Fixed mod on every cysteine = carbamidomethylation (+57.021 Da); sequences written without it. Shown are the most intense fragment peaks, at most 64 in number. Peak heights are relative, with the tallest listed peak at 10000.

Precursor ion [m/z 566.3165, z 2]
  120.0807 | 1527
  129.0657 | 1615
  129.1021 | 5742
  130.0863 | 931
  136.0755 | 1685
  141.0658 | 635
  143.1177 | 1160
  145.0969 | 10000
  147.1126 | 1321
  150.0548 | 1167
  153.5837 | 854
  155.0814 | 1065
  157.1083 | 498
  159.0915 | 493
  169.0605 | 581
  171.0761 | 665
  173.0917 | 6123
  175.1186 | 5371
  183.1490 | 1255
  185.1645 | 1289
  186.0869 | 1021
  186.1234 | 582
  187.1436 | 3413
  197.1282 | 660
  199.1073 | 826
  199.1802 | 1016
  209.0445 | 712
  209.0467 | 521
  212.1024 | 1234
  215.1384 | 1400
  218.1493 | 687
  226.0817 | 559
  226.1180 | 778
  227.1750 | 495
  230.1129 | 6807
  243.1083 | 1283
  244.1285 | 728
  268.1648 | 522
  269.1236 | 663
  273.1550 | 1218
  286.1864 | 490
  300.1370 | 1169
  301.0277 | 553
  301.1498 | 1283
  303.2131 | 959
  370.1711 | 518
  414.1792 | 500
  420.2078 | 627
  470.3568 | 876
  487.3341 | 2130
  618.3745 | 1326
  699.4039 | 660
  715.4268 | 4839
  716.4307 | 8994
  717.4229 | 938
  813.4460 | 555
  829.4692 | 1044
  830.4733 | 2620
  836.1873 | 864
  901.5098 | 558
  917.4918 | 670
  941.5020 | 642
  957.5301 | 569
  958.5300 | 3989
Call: TAGANVMALKR
Chance of being right: 99%
Alternative assignments: none
Modifications: none | Chemical formula: C47H86N16O14S | Precursor mass error: -4.0 ppm | Intensity explained: 37% | Backbone bonds with an ion: 7 of 10 | Neutral mass: 1130.618 Da | Termini: one end was not made by the enzyme | Residues the ladder does not order: T1-A2, N5-V6, A8-L9
Ions assigned:
| m/z | ion |
|---|---|
| 145.0969 | a2 |
| 230.1129 | b3 |
| 173.0917 | b2 |
| 175.1186 | y1 |
| 487.3341 | y4 |
| 618.3745 | y5 |
| 243.1083 | internal GAN |
| 301.1498 | b4 |
| 212.1024 | b3-H2O |
| 273.1550 | a4 |
| 155.0814 | b2-H2O |
| 303.2131 | y2 |
| 157.1083 | y1-H2O |
| 286.1864 | y2-NH3 |

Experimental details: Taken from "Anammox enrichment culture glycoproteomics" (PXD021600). Species in the dataset: Candidatus Kuenenia stuttgartensis and Candidatus Brocadia sapporoensis. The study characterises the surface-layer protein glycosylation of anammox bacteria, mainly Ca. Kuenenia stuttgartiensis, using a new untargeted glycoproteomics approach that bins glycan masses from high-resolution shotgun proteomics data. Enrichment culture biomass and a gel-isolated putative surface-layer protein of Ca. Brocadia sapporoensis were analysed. Conditions of this sample: material: enrichment culture biomass. enzyme=trypsin. The spectra come from Q Exactive, and fragmentation was by HCD.